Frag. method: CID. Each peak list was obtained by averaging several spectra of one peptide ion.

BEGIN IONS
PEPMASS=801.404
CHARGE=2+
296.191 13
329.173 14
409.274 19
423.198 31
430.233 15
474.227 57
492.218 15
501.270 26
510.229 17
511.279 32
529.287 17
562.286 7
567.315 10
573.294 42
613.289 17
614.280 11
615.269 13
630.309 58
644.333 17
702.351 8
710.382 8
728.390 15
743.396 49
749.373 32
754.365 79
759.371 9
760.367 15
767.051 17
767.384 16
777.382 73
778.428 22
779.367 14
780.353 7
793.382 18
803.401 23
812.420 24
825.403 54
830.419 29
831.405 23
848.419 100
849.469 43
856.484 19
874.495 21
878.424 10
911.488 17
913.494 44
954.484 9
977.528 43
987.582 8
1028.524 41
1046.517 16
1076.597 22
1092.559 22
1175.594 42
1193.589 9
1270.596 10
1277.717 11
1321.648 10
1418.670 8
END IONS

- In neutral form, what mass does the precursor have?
  1600.793 Da, found by subtracting 1.00728 from the m/z and multiplying the difference by 2.

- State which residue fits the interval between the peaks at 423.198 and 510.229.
  Difference 87.031, in line with serine (S) (residue mass 87.032).

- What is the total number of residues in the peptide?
  A total of 14 residues.

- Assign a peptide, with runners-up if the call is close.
  FFQSPGLAPTFQVY
P(correct): 0.99

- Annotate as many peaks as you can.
  b3	423.20
internal PTFQ	474.23
b4-H2O	492.22
b4	510.23
internal PTFQV	573.29
y6	754.37
b7-H2O	759.37
b7	777.38
y7	825.40
b8	848.42
b10	1046.52
y10	1092.56
b11	1193.59
b12	1321.65

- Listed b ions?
  b3, b4, b7, b8, b10, b11 and b12.

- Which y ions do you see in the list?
  y6, y7 and y10.

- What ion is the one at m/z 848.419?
  The peak at m/z 848.419 comes from b8, that is, the first 8 residues (FFQSPGLA), charge 1+.

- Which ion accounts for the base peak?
  m/z 848.419 is assigned as b8, that is, the first 8 residues (FFQSPGLA), charge 1+.